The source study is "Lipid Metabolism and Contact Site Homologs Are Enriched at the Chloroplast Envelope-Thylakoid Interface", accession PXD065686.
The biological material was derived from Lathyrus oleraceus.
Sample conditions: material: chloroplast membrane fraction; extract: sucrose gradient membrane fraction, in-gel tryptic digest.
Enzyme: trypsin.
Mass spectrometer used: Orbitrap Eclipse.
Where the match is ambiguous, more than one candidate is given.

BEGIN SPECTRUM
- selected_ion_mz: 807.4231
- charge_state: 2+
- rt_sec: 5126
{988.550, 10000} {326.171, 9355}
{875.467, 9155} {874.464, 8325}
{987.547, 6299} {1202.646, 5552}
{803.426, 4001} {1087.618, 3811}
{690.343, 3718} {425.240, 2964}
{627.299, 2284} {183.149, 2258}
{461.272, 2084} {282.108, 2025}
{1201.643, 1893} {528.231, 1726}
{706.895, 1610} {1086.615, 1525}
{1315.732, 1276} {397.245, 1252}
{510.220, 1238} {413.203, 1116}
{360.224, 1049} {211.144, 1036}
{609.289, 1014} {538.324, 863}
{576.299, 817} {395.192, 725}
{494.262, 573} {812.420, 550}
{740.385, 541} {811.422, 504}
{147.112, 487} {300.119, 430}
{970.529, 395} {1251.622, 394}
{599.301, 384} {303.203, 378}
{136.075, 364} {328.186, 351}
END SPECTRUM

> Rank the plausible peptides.
DSPLDVIAINDTGGVK (confidence 99%)

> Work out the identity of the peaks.
147.11 (y1), 183.15 (internal-PL-CO), 211.14 (internal-PL), 282.11 (b3-H2O), 300.12 (b3), 303.20 (y3), 326.17 (internal-PLD), 328.19 (internal-LDV), 360.22 (y4), 395.19 (b4-H2O), 413.20 (b4), 425.24 (internal-PLDV), 461.27 (y5), 510.22 (b5-H2O), 528.23 (b5), 538.32 (internal-PLDVI), 576.30 (y6), 599.30 (a6), 609.29 (b6-H2O), 627.30 (b6), 690.34 (y7), 740.39 (b7), 803.43 (y8), 811.42 (b8), 874.46 (y9), 875.47 (y9 M+1), 970.53 (y10-NH3), 987.55 (y10), 1086.62 (y11), 1201.64 (y12)

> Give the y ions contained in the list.
y1, y3, y4, y5, y6, y7, y8, y9, y10, y11 and y12.